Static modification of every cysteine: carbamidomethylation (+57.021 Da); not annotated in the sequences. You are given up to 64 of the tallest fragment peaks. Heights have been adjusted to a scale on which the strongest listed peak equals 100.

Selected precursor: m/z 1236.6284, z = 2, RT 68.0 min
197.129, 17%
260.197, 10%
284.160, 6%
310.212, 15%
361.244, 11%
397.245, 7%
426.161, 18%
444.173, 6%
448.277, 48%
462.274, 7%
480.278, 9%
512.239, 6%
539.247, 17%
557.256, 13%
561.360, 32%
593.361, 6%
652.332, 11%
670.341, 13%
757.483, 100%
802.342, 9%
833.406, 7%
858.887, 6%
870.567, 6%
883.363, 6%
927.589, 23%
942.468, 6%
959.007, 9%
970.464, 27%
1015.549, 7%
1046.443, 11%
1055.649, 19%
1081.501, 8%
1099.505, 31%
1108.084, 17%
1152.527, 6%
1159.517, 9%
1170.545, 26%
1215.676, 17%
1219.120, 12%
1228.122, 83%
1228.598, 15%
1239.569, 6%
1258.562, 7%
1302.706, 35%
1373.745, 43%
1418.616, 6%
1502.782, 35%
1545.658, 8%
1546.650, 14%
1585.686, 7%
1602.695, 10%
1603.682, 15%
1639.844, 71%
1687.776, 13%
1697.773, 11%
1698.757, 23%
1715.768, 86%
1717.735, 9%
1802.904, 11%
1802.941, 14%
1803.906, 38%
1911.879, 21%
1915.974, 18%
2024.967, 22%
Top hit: EEGGALLYHEASCGAGLPVISTIK 99%
Mods: only the fixed ones | Monoisotopic mass: 2471.2366 Da | Mass error: +2.3 ppm | Share of listed intensity explained: 79% | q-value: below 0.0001 | Protein: Homoserine dehydrogenase (SMACR_06351, A0A8S8ZYU5) | Position in protein: 139-162 | Measured neutral mass: 2471.242 Da | Order taken from the database: E1-A5, G14-A15, P18-V19, I23-K24
Annotation: PV internal = 197.13 | y2+ = 260.20 | LPV internal = 310.21 | y3+ = 361.24 | PVIS internal = 397.25 | b5-H2O+ = 426.16 | b5+ = 444.17 | y4+ = 448.28 | b6-H2O+ = 539.25 | b6+ = 557.26 | y5+ = 561.36 | b7-H2O+ = 652.33 | b7+ = 670.34 | y7+ = 757.48 | b8+ = 833.41 | y8+ = 870.57 | y9+ = 927.59 | a9+ = 942.47 | b9+ = 970.46 | y11+ = 1055.65 | b10-H2O+ = 1081.50 | b10+ = 1099.51 | b11-H2O+ = 1152.53 | b11+ = 1170.55 | y12+ = 1215.68 | p-NH3++ = 1228.12 | b12-H2O+ = 1239.57 | y13+ = 1302.71 | y14+ = 1373.75 | y15+ = 1502.78 | b15+ = 1545.66 | b15+ isotope = 1546.65 | b16+ = 1602.70 | y16+ = 1639.84 | a17+ = 1687.78 | b17-H2O+ = 1697.77 | b17+ = 1715.77 | y17+ = 1802.90 | b19+ = 1911.88 | y18+ = 1915.97 | b20+ = 2024.97

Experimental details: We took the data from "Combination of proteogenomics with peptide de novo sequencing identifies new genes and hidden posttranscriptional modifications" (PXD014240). The sample material stems from Sordaria macrospora. Experimental condition: strain: R19027 (wild type); genotype: wild type; genome: PRJNA391581; material: mycelium; time: 7 days; medium: BMM liquid medium; method: trypsin digestion, pH 8. Digestion: trypsin.